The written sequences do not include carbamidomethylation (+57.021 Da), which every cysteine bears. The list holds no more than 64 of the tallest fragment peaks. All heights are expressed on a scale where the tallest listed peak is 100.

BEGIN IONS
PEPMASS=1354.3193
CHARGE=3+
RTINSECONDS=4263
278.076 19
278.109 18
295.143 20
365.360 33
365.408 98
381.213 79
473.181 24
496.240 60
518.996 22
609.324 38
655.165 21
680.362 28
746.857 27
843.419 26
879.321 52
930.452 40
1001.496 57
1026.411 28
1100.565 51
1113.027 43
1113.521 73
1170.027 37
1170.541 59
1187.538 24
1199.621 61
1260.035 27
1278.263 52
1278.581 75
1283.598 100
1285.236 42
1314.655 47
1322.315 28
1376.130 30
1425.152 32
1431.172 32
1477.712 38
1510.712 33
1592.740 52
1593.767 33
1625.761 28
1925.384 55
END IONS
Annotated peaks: y3 at 381.213 | int. PSQC at 473.181 | y4 at 496.240 | y5 at 609.324 | y6 at 680.362 | y7 at 843.419 | y8 at 930.452 | y9 at 1001.496 | y10 at 1100.565 | y20 2+ at 1113.027 | b19 2+ at 1113.521 | y21 2+ at 1170.027 | b10-NH3 at 1187.538 | y11 at 1199.621 | b22-H2O 2+ at 1283.598 | y12 at 1314.655 | y13 at 1477.712 | y14 at 1592.740
Candidate: VIPSQCENYIKNYINGGQFDKDYDVVASYAIDYAK, 90%
Mods: only the fixed ones; Elemental formula: C183H270N44O59S; Precursor error: +3.9 ppm; Explained intensity: 50%; Cleavages seen: 15 of 34; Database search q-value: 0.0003; Observed mass: 4059.936 Da

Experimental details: Sample: Arabidopsis thaliana. Immunoprecipitation-mass spectrometry was used to find proteins that interact with coilin in Arabidopsis. Transgenic seedlings expressing epitope-tagged coilin (coilin-FLAG, FLAG-coilin or coilin-mRed) were used as bait, with anti-FLAG or RFP-trap pull-downs. Recorded for this sample: strain: Col-0; material: seedlings; time: 2 weeks old. Cleaved with trypsin. The measurements used Q Exactive as the mass spectrometer and HCD for fragmentation.